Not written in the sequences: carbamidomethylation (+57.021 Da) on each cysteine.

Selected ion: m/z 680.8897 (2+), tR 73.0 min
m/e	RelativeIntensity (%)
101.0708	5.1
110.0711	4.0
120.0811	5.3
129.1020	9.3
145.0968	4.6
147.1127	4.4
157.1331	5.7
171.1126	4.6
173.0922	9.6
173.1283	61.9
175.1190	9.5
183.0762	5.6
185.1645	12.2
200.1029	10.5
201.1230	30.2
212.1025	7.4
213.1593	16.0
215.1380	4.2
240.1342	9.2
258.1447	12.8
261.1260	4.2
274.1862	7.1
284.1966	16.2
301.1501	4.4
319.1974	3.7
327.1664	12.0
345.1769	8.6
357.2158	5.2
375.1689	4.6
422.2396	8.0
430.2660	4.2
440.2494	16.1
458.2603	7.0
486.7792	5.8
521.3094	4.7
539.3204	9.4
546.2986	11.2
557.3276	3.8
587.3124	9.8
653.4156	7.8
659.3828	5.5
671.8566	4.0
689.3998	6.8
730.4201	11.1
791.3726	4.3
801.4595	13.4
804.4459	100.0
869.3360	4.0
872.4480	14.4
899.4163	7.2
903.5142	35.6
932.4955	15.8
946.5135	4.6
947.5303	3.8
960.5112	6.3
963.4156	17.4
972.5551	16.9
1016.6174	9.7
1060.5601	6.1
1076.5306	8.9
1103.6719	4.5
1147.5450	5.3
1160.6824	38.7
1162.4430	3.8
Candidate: TVGSIVPTSSITAK, probability 0.99
Formula: C59H105N15O21; Calculated mass: 1359.7609 Da; Precursor error: +2.9 ppm; Intensity explained: 52%; Measured neutral mass: 1359.765 Da; Residues the ladder does not order: T1-V2, P7-I11, T12-A13
Fragment ions:
| m/z | ion |
|---|---|
| 147.1127 | y1 |
| 319.1974 | y3 |
| 804.4459 | y8 |
| 903.5142 | y9 |
| 201.1230 | b2 |
| 258.1447 | b3 |
| 345.1769 | b4 |
| 458.2603 | b5 |
| 557.3276 | b6 |
| 129.1020 | y1-H2O |
| 240.1342 | b3-H2O |
| 327.1664 | b4-H2O |
| 440.2494 | b5-H2O |
| 539.3204 | b6-H2O |
| 173.1283 | a2 |
| 430.2660 | a5 |
| 145.0968 | internal-TA-CO |
| 173.0922 | internal-TA |
| 185.1645 | internal-IV-CO |
| 213.1593 | internal-IV |
| 215.1380 | internal-IT |
| 357.2158 | internal-VGSI |

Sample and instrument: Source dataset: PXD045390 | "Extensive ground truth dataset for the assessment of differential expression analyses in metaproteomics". The digesting enzyme was trypsin. Instrument used: Orbitrap Exploris 480. Fragmentation used: HCD.